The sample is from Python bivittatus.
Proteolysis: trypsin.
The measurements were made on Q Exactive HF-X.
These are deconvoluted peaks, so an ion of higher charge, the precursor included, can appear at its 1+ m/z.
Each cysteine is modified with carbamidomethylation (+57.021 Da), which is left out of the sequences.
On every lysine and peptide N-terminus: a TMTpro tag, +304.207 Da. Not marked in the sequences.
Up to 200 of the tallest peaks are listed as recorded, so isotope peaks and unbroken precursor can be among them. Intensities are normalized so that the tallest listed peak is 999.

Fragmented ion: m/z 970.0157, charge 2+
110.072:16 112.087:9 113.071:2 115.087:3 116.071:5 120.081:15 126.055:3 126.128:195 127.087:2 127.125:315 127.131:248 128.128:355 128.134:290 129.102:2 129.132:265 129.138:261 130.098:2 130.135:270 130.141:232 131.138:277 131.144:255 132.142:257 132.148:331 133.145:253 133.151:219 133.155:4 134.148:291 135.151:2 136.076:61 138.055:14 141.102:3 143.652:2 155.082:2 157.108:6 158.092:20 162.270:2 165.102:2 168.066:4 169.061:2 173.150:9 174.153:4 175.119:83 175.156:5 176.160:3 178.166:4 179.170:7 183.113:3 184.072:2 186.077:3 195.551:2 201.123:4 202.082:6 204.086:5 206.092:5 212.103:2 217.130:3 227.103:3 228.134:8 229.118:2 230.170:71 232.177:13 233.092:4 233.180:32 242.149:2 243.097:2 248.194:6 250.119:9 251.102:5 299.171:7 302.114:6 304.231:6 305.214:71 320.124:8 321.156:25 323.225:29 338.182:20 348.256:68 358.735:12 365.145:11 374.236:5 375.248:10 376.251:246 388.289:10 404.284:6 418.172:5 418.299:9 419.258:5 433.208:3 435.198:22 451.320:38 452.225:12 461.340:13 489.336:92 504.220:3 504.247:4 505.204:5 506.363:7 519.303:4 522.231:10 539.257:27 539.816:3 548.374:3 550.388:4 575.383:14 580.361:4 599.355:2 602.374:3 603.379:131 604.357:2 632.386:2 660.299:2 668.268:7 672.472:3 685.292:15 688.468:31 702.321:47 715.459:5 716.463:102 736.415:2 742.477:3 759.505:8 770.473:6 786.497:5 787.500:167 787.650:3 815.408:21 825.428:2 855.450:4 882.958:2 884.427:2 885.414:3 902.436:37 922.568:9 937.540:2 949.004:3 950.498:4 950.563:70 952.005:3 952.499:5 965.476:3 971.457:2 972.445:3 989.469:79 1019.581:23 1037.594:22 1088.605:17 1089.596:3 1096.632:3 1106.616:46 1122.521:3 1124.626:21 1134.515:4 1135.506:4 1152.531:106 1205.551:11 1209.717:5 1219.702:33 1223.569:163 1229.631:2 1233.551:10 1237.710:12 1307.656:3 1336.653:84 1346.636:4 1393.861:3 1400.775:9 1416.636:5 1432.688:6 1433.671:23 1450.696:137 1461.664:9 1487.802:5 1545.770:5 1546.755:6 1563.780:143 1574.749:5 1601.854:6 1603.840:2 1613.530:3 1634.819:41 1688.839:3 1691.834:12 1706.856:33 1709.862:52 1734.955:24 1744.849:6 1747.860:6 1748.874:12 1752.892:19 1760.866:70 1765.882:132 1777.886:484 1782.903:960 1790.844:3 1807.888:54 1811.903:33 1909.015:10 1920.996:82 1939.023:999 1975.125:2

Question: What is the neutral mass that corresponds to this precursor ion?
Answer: Using (m/z − 1.00728) × 2, the mass is 1938.017 Da.

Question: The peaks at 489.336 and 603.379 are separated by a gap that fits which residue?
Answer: The gap comes to 114.043. The residue that fits is asparagine (N), residue mass 114.043.

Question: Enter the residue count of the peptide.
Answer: Length: 14 residues.

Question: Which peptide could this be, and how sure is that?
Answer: ALNLAYSSIYSNYR (high)

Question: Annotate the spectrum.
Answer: 112.087 [imm. R-NH3]; 126.128 [tag reporter]; 127.125 [tag reporter]; 127.131 [tag reporter]; 128.128 [tag reporter]; 128.134 [tag reporter]; 129.132 [tag reporter]; 129.138 [tag reporter]; 130.135 [tag reporter]; 130.141 [tag reporter]; 131.138 [tag reporter]; 131.144 [tag reporter]; 132.142 [tag reporter]; 132.148 [tag reporter]; 133.145 [tag reporter]; 133.151 [tag reporter]; 133.155 [tag reporter]; 134.148 [tag reporter]; 135.151 [tag reporter]; 136.076 [imm. Y]; 157.108 [y1-H2O]; 158.092 [y1-NH3]; 175.119 [y1]; 299.171 [internal-NLA]; 305.214 [cleaved tag]; 321.156 [y2-NH3]; 338.182 [y2]; 348.256 [a1]; 365.145 [internal-YSN]; 376.251 [b1]; 435.198 [y3-NH3]; 452.225 [y3]; 461.340 [a2]; 489.336 [b2]; 522.231 [y4-NH3]; 539.257 [y4]; 575.383 [a3]; 603.379 [b3]; 685.292 [y5-NH3]; 688.468 [a4]; 702.321 [y5]; 716.463 [b4]; 759.505 [a5]; 770.473 [b5-NH3]; 787.500 [b5]; 815.408 [y6]; 884.427 [y7-H2O]; 885.414 [y7-NH3]; 902.436 [y7]; 922.568 [a6]; 950.563 [b6]; 972.445 [y8-NH3]; 989.469 [y8]; 1019.581 [b7-H2O]; 1037.594 [b7]; 1096.632 [a8]; 1106.616 [b8-H2O]; 1124.626 [b8]; 1134.515 [y9-H2O]; 1135.506 [y9-NH3]; 1152.531 [y9]; 1205.551 [y10-H2O]; 1209.717 [a9]; 1219.702 [b9-H2O]; 1223.569 [y10]; 1237.710 [b9]; 1336.653 [y11]; 1400.775 [b10]; 1432.688 [y12-H2O]; 1433.671 [y12-NH3]; 1450.696 [y12]; 1487.802 [b11]; 1545.770 [y13-H2O]; 1546.755 [y13-NH3]; 1563.780 [y13]; 1601.854 [b12]; 1939.023 [precursor]

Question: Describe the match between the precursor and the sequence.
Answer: The calculated m/z is 970.0159, so the error is -0.2 ppm.

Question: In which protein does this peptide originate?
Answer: Cytoplasmic FMR1-interacting protein (CYFIP1, A0A9F2R9E5), residues 893 to 906.

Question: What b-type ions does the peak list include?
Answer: b1, b2, b3, b4, b5, b6, b7, b8, b9, b10, b11 and b12.